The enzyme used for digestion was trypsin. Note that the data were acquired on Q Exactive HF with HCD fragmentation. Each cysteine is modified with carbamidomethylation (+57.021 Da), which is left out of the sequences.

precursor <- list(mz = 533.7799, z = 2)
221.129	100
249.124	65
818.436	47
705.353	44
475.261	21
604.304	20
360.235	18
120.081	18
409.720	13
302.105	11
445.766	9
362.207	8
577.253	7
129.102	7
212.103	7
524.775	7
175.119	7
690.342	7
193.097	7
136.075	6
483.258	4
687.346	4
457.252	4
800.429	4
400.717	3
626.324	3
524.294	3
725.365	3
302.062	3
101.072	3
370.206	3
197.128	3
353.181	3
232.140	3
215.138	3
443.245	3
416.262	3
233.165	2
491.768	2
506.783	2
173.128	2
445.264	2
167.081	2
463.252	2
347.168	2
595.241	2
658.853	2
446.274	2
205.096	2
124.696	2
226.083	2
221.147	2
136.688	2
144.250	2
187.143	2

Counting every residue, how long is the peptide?
9 residues in total.

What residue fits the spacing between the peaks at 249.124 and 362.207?
The gap is 113.083, which matches leucine or isoleucine (L/I), residue mass 113.084.

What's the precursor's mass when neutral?
1065.545 Da = 2 × (m/z − 1.00728).

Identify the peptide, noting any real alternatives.
TFLTEN[+0.9840]GRK
P(correct): 0.99
Also possible: nothing close

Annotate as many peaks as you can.
221.129 a2+ | 249.124 b2+ | 818.436 y7+ | 705.353 y6+ | 475.261 y4+ | 604.304 y5+ | 360.235 y3+ | 120.081 immonium F | 409.720 y7++ | 362.207 b3+ | 129.102 y1-H2O+ | 524.775 prec-H2O++ | 483.258 y8++ | 687.346 y6-H2O+ | 457.252 y4-H2O+ | 800.429 y7-H2O+ | 400.717 y7-H2O++ | 197.128 int(LT-H2O) | 353.181 y6++ | 215.138 int(LT) | 463.252 b4+ | 187.143 int(LT-CO)

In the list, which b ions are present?
b2, b3 and b4.

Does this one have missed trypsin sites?
Count: 1. Location: after R8.

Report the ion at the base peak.
You are looking at a2+ at m/z 221.129, which corresponds to the first 2 residues (TF), charge 1+, minus CO.